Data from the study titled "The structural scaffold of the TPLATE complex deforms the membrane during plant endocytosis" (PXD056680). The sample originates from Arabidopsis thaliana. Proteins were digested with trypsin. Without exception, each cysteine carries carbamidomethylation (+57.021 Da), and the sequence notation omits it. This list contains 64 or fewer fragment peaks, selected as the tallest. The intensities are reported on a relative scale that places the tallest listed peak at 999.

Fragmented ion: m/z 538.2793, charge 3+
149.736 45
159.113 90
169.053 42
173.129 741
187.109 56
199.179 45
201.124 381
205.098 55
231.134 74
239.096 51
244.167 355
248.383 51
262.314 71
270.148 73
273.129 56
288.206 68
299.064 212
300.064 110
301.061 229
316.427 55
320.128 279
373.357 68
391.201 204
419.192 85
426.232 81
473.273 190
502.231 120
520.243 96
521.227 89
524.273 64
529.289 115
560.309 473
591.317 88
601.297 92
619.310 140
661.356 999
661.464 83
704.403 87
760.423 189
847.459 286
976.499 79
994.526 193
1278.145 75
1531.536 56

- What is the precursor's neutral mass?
  Applying (m/z − 1.00728) × 3 yields 1611.816 Da.

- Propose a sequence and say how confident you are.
  SLFGDVFSVTSTQPK
Match confidence: very strong, 99%

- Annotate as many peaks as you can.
  internal-SV-CO: 159.113
a2: 173.129
internal-SV: 187.109
b2: 201.124
internal-FG: 205.098
y2: 244.167
internal-FGD: 320.128
internal-FGDV: 419.192
y4: 473.273
b5-H2O: 502.231
b5: 520.243
y5: 560.309
a6: 591.317
b6-H2O: 601.297
b6: 619.310
y6: 661.356
y7: 760.423
y8: 847.459
y9: 994.526

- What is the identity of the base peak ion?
  You are looking at y6 at m/z 661.356, which corresponds to the last 6 residues (TSTQPK), charge 1+.

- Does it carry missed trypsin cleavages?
  Count: 0.

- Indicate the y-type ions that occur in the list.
  y2, y4, y5, y6, y7, y8 and y9.